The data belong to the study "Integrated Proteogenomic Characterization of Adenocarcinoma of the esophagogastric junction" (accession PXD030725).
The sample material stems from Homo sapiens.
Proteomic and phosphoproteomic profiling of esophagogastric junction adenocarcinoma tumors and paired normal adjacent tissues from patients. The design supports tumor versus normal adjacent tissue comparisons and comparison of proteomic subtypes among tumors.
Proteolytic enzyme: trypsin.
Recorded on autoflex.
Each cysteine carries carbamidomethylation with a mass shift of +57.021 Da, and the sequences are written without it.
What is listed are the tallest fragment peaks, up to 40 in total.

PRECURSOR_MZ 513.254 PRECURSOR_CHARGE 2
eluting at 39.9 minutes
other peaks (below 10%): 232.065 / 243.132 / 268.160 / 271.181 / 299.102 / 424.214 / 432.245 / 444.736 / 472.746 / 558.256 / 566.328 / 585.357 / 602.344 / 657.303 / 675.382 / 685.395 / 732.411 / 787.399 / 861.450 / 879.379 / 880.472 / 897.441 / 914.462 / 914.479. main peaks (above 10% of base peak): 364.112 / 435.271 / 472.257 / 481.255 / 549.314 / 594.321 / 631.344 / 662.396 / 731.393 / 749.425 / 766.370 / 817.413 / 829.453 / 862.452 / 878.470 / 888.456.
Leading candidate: M[Oxidation]ESLNFIR
P(correct): 99%
Modified residues: oxidation on M1
Explained intensity: 48%
Bond coverage: 5 of 7
Species: Homo sapiens
Observed mass: 1024.493 Da
Assignments: 749.425 is y6, 662.396 is y5, 549.314 is y4, 481.255 is p-CH4SO++, 435.271 is y3, 878.470 is y7, 364.112 is b3, 787.399 is b7-CH4SO, 861.450 is y7-NH3, 271.181 is y2-NH3, 732.411 is y6-NH3